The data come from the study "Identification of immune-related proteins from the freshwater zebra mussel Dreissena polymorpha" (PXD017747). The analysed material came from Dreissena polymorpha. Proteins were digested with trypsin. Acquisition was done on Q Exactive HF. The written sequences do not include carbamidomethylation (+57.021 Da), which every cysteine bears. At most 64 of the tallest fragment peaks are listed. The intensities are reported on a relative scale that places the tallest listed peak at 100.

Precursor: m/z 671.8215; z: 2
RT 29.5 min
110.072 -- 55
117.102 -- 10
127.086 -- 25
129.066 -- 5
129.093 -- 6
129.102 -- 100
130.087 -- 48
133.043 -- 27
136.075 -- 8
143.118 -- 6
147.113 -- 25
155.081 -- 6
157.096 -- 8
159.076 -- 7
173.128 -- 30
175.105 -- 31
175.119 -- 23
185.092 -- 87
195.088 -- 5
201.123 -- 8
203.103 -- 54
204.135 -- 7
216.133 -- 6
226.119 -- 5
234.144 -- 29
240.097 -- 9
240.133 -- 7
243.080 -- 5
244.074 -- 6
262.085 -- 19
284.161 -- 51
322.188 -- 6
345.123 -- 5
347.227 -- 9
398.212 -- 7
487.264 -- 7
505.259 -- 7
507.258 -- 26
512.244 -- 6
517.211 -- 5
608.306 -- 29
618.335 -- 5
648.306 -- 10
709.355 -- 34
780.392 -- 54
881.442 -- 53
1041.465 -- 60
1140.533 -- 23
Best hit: TTVCTATTCISK (very high, 99%)
PTMs: only the fixed ones | Elemental formula: C53H95N15O21S2 | Monoisotopic mass: 1341.6268 Da | Mass error: +1.2 ppm | Matched intensity: 76% | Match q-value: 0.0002 | Taxon: Dreissena polymorpha | Observed mass: 1341.628 Da
Ion assignments:
110.072 -- 55 = n/a
117.102 -- 10 = n/a
127.086 -- 25 = n/a
129.066 -- 5 = n/a
129.093 -- 6 = n/a
129.102 -- 100 = y(1)-H2O
130.087 -- 48 = y(1)-NH3
133.043 -- 27 = immonium C(cam)
136.075 -- 8 = n/a
143.118 -- 6 = n/a
147.113 -- 25 = y(1)
155.081 -- 6 = n/a
157.096 -- 8 = n/a
159.076 -- 7 = n/a
173.128 -- 30 = int TV-CO
175.105 -- 31 = a(2)
175.119 -- 23 = n/a
185.092 -- 87 = b(2)-H2O
195.088 -- 5 = n/a
201.123 -- 8 = int TV
203.103 -- 54 = b(2)
204.135 -- 7 = n/a
216.133 -- 6 = y(2)-H2O
226.119 -- 5 = n/a
234.144 -- 29 = y(2)
240.097 -- 9 = n/a
240.133 -- 7 = n/a
243.080 -- 5 = n/a
244.074 -- 6 = int CT-H2O
262.085 -- 19 = int CT
284.161 -- 51 = b(3)-H2O
322.188 -- 6 = n/a
345.123 -- 5 = n/a
347.227 -- 9 = y(3)
398.212 -- 7 = n/a
487.264 -- 7 = n/a
505.259 -- 7 = n/a
507.258 -- 26 = y(4)
512.244 -- 6 = n/a
517.211 -- 5 = n/a
608.306 -- 29 = y(5)
618.335 -- 5 = n/a
648.306 -- 10 = n/a
709.355 -- 34 = y(6)
780.392 -- 54 = y(7)
881.442 -- 53 = y(8)
1041.465 -- 60 = y(9)
1140.533 -- 23 = y(10)